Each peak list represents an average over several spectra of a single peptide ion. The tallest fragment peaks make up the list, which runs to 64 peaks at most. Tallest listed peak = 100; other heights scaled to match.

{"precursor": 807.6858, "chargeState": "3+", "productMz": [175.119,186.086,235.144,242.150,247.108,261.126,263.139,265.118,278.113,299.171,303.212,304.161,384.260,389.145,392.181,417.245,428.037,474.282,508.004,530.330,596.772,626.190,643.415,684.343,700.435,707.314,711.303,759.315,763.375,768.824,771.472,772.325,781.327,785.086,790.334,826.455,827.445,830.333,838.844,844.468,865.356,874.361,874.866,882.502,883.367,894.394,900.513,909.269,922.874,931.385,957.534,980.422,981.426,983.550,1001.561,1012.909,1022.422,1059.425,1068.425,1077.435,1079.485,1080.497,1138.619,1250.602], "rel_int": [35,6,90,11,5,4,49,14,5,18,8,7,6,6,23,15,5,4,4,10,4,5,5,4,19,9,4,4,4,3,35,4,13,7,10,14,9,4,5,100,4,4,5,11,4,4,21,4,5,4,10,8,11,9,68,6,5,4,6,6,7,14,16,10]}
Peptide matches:
  VYEYNADSAS(+79.97)CHTEAGLILER 0.40
  VYEYNADS(+79.97)ASCHTEAGLILER 0.30
  VYEY(+79.97)NADSASCHTEAGLILER 0.25
Marked peaks for the first candidate: 175.119: y1; 186.086: int NA; 235.144: a2; 242.150: int AGL; 263.139: b2; 278.113: int YN; 304.161: y2; 392.181: b3; 417.245: y3; 530.330: y4; 643.415: y5; 700.435: y6; 771.472: y7; 882.502: y8-H2O; 900.513: y8; 983.550: y9-H2O; 1001.561: y9; 1138.619: y10

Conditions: This sample is of Escherichia coli origin. Which fragmentation method? HCD.